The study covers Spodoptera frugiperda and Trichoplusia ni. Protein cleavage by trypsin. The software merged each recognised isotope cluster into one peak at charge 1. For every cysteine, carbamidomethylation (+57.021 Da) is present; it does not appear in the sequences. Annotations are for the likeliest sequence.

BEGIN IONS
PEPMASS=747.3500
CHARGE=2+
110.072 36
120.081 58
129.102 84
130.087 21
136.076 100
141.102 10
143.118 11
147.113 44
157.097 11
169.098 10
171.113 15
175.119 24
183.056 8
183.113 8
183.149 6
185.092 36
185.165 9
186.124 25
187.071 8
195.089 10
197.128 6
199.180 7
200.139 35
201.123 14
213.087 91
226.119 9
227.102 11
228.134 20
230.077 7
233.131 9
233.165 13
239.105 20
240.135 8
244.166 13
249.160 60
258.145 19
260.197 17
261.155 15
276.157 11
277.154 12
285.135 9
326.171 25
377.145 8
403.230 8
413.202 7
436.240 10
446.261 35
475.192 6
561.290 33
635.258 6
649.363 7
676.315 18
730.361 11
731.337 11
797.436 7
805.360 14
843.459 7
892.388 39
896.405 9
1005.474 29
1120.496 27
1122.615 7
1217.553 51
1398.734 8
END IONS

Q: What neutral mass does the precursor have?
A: 1492.685 Da. Working: subtract the proton mass 1.00728 from the m/z, then multiply by 2.

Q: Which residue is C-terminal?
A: K, lysine.

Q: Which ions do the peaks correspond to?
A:
147.113	y1+ +K
276.157	y2+ +E
446.261	y4+ +GI
561.290	y5+ +D
676.315	y6+ +D
805.360	y7+ +E
892.388	y8+ +S
1005.474	y9+ +L
1120.496	y10+ +D
1217.553	y11+ +P
277.154	b2+ +IY
129.102	y1-H2O+
130.087	y1-NH3+
258.145	y2-H2O+
249.160	a2+
326.171	internal PDL
413.202	internal PDLS
136.076	Y immonium

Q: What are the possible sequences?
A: IYPDLSEDDGIEK, 0.90